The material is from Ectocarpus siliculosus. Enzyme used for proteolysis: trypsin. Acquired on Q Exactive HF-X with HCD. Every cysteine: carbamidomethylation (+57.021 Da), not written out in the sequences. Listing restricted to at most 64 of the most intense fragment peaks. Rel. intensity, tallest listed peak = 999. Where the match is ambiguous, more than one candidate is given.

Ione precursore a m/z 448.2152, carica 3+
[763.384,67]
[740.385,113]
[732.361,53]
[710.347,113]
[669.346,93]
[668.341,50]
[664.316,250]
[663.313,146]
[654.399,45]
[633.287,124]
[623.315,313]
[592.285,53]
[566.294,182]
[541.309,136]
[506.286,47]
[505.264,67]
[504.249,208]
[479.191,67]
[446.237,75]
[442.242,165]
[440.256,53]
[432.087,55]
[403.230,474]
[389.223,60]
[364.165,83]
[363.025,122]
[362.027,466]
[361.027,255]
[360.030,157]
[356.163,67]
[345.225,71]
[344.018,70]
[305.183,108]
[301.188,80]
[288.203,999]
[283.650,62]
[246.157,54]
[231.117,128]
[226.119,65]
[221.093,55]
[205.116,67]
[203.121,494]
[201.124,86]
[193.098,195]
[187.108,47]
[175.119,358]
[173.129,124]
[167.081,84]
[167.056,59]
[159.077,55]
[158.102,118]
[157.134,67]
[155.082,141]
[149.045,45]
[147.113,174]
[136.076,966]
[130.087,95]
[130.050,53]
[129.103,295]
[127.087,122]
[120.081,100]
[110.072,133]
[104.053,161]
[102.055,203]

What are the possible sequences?
KM[Oxidation]IDESGYDIR - secure

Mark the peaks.
175.119 y1; 288.203 y2; 403.230 y3; 566.294 y4; 283.650 y4 2+; 623.315 y5; 710.347 y6; 389.223 b3; 504.249 b4; 633.287 b5; 102.055 imm. E; 104.053 imm. M; 136.076 imm. Y

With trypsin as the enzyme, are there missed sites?
1, namely after K1.

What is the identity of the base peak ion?
m/z 288.203 is due to y2, that is, the last 2 residues (IR), charge 1+.

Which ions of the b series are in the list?
b3, b4 and b5.

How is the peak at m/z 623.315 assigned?
Ion: y5. m/z: 623.315. Corresponds to the last 5 residues (GYDIR), charge 1+.